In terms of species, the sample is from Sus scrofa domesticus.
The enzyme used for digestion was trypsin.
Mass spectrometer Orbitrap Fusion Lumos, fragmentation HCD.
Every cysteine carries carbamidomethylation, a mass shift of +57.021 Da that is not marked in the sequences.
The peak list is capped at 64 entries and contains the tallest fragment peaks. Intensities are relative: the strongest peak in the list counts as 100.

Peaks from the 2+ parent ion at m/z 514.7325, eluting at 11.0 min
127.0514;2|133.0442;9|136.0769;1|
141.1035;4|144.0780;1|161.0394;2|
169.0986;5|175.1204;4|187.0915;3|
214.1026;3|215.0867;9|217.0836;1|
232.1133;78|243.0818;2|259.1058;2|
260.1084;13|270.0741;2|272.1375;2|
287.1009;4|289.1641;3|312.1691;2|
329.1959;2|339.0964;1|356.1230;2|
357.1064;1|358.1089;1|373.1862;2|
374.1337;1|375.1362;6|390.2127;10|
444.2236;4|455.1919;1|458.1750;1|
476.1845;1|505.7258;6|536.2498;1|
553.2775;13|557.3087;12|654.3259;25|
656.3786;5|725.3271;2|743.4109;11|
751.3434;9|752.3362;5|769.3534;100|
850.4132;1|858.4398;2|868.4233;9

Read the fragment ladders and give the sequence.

The uncharged mass of the precursor at m/z 514.7325 (2+) is 1027.450 Da.

y-ion ladder, read starting at the C-terminus, from H2O plus a proton (19.018):
y1 175.1204: +156.1026 = R
y2 289.1641: +114.0437 = N
y3 390.2127: +101.0486 = T
y4 553.2775: +163.0648 = Y
y5 654.3259: +101.0484 = T
y6 769.3534: +115.0275 = D
y7 868.4233: +99.0699 = V
Delta mass, final y ion to intact peptide (MH+): 160.03 = C(+57.02)

From the N-terminus, the b series, with one proton (1.007) as its origin:
b2 260.1084: +259.1011 = maybe C(+57.02) + V, or M + Q; order not shown
b3 375.1362: +115.0278 = D
b4 476.1845: +101.0483 = T

The matched peptide is CVDTYTNR, calculated mass 1027.439 Da.

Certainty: near certain, 99%
Fragment assignments: a(1) at 133.0442 | imm Y at 136.0769 | y(1) at 175.1204 | int. DT at 217.0836 | a(2) at 232.1133 | b(2) at 260.1084 | y(2)-NH3 at 272.1375 | y(2) at 289.1641 | y(3)-NH3 at 373.1862 | b(3) at 375.1362 | y(3) at 390.2127 | b(4)-H2O at 458.1750 | b(4) at 476.1845 | parent-H2O(2+) at 505.7258 | y(4)-NH3 at 536.2498 | y(4) at 553.2775 | y(5) at 654.3259 | y(6)-H2O at 751.3434 | y(6) at 769.3534 | y(7)-H2O at 850.4132 | y(7) at 868.4233